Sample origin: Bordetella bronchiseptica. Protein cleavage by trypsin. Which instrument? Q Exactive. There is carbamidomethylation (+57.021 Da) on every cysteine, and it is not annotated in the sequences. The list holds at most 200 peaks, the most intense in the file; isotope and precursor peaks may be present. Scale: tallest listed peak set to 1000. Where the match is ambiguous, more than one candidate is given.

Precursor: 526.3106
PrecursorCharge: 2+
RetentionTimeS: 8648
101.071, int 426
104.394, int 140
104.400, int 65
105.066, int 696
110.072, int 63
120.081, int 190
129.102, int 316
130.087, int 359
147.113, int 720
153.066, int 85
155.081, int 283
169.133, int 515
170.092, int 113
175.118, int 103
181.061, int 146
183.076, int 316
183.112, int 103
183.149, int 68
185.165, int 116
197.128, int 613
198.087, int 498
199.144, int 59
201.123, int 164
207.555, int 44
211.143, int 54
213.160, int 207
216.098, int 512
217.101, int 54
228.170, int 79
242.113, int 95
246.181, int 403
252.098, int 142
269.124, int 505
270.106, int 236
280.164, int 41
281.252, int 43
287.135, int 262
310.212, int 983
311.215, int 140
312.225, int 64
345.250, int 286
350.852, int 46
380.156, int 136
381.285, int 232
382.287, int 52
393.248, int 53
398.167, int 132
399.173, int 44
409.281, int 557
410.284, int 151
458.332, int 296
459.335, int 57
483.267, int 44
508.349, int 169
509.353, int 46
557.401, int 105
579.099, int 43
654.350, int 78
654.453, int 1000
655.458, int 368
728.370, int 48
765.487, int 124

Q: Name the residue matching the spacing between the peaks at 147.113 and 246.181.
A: The two peaks differ by 99.068; this matches valine (V), residue mass 99.068.

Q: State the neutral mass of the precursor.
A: With 1.00728 as the proton mass, (m/z − 1.00728) × 2 = 1050.607 Da.

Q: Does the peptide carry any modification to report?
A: Affirmative: cyclisation to pyroglutamate on the N-terminus.

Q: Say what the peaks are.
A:
147.113: y1
246.181: y2
345.250: y3
458.332: y4
557.401: y5
654.453: y6
183.076: b2
270.106: b3
398.167: b4
129.102: y1-H2O
130.087: y1-NH3
228.170: y2-H2O
765.487: y7-NH3
252.098: b3-H2O
380.156: b4-H2O
155.081: a2
242.113: a3
269.124: internal ASQ-H2O
287.135: internal ASQ
310.212: internal PVL
312.225: internal VLV
409.281: internal PVLV
508.349: internal PVLVV
101.071: imm. Q
311.215: internal PVL M+1
399.173: b4 M+1
410.284: internal PVLV M+1
459.335: y4 M+1
509.353: internal PVLVV M+1
655.458: y6 M+1

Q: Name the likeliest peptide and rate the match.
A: [Gln->pyro-Glu]-QASQPVLVVK
How sure: very strong

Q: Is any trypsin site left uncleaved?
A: Count: 0.

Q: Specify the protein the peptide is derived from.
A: Universal stress family protein (L490_4361, A0ABR4RLR1), residues 130 to 139.